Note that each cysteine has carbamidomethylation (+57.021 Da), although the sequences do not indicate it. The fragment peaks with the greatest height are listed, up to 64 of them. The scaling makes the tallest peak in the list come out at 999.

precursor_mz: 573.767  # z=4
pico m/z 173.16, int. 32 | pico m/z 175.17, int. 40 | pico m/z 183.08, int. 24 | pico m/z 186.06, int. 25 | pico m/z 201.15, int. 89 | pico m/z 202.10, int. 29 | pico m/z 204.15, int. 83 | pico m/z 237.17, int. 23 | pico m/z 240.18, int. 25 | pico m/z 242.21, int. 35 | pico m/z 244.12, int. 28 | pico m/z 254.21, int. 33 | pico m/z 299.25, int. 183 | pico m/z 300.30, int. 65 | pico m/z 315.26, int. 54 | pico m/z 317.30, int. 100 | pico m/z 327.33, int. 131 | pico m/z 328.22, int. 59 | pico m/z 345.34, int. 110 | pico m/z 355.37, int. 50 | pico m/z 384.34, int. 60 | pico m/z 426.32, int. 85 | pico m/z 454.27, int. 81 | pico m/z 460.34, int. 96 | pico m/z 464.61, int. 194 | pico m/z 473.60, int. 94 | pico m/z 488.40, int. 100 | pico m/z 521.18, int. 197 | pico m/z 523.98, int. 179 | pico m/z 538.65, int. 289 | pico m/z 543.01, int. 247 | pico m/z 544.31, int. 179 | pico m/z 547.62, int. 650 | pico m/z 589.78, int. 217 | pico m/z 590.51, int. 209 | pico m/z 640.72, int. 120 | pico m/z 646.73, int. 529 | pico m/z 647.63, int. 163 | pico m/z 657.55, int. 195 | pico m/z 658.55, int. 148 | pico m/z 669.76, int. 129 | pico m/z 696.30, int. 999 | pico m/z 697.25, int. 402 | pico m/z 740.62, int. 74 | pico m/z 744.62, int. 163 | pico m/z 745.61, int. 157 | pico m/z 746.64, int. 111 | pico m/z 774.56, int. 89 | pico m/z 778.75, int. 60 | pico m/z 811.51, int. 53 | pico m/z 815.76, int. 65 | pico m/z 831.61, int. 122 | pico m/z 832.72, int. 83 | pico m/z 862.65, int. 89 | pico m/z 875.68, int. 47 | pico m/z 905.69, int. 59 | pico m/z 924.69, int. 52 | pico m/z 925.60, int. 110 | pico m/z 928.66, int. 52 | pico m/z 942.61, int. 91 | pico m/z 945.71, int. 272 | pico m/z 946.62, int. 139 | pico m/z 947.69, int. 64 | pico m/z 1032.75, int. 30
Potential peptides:
- ATATVPDSSGGGGGGSGASQTGAANTR (fairly confident, 90%)
Mods: none
Explained intensity: 12%
Cleavages seen: 6 of 26
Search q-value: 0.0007
Order not shown by the fragments: A1-T2, V5-G12, G15-T26
Identified fragments:
pico m/z 173.16, int. 32 b2 | pico m/z 175.17, int. 40 y1 | pico m/z 183.08, int. 24 ? | pico m/z 186.06, int. 25 ? | pico m/z 201.15, int. 89 ? | pico m/z 202.10, int. 29 ? | pico m/z 204.15, int. 83 ? | pico m/z 237.17, int. 23 ? | pico m/z 240.18, int. 25 ? | pico m/z 242.21, int. 35 ? | pico m/z 244.12, int. 28 b3 | pico m/z 254.21, int. 33 ? | pico m/z 299.25, int. 183 ? | pico m/z 300.30, int. 65 ? | pico m/z 315.26, int. 54 ? | pico m/z 317.30, int. 100 ? | pico m/z 327.33, int. 131 ? | pico m/z 328.22, int. 59 ? | pico m/z 345.34, int. 110 b4 | pico m/z 355.37, int. 50 ? | pico m/z 384.34, int. 60 ? | pico m/z 426.32, int. 85 b5-H2O | pico m/z 454.27, int. 81 ? | pico m/z 460.34, int. 96 ? | pico m/z 464.61, int. 194 ? | pico m/z 473.60, int. 94 ? | pico m/z 488.40, int. 100 ? | pico m/z 521.18, int. 197 ? | pico m/z 523.98, int. 179 ? | pico m/z 538.65, int. 289 ? | pico m/z 543.01, int. 247 ? | pico m/z 544.31, int. 179 ? | pico m/z 547.62, int. 650 ? | pico m/z 589.78, int. 217 y13^2+ | pico m/z 590.51, int. 209 ? | pico m/z 640.72, int. 120 ? | pico m/z 646.73, int. 529 y15^2+ | pico m/z 647.63, int. 163 ? | pico m/z 657.55, int. 195 ? | pico m/z 658.55, int. 148 ? | pico m/z 669.76, int. 129 ? | pico m/z 696.30, int. 999 ? | pico m/z 697.25, int. 402 ? | pico m/z 740.62, int. 74 ? | pico m/z 744.62, int. 163 ? | pico m/z 745.61, int. 157 ? | pico m/z 746.64, int. 111 ? | pico m/z 774.56, int. 89 ? | pico m/z 778.75, int. 60 ? | pico m/z 811.51, int. 53 ? | pico m/z 815.76, int. 65 ? | pico m/z 831.61, int. 122 ? | pico m/z 832.72, int. 83 ? | pico m/z 862.65, int. 89 ? | pico m/z 875.68, int. 47 ? | pico m/z 905.69, int. 59 ? | pico m/z 924.69, int. 52 ? | pico m/z 925.60, int. 110 ? | pico m/z 928.66, int. 52 ? | pico m/z 942.61, int. 91 ? | pico m/z 945.71, int. 272 ? | pico m/z 946.62, int. 139 ? | pico m/z 947.69, int. 64 ? | pico m/z 1032.75, int. 30 ?

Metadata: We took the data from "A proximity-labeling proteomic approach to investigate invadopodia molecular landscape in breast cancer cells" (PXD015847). Derived from Homo sapiens. Experimental condition: strain: MDA-MB-231; material: cells; extract: avidin pulldown of biotinylated proteins. Proteins were cut into peptides with trypsin. These spectra were measured on LTQ Orbitrap Velos. Fragment masses are of low resolution, good to about 0.5 m/z.